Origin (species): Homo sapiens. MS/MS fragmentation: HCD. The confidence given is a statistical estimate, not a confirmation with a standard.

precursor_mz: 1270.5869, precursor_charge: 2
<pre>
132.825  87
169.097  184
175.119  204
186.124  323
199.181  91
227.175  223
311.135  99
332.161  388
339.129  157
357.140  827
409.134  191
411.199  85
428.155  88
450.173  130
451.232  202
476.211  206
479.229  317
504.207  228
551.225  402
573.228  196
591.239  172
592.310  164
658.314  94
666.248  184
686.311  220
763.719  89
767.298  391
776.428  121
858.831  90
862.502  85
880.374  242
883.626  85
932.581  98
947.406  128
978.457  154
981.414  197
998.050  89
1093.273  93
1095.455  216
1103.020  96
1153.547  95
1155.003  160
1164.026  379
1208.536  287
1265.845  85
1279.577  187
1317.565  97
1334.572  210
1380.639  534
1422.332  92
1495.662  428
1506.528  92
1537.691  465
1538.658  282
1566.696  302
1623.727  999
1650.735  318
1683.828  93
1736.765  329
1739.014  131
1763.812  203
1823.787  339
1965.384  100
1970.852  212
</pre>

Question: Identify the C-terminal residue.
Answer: Arginine, i.e. R.

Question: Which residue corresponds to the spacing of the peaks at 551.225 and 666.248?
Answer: A difference of 115.023 is observed; it matches aspartate (D), residue mass 115.027.

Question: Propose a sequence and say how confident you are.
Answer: NVPGSDFSIGADTALNTITDTC(cam)DR - 0.99

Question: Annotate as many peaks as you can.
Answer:
  1623.727 y15
  357.140 PGSD internal
  1380.639 y12
  1495.662 y13
  551.225 y4
  767.298 y6
  1164.026 y22^2
  186.124 a2
  1566.696 y14
  1208.536 y10
  880.374 y7
  504.207 PGSDF internal
  1095.455 y9
  175.119 y1
  981.414 y8
  1279.577 y11
  666.248 y5
  591.239 PGSDFS internal
  1155.003 y22-H2O^2
  450.173 y3

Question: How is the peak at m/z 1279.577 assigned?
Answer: What appears at m/z 1279.577 is y11, namely the last 11 residues (ALNTITDTCDR), charge 1+.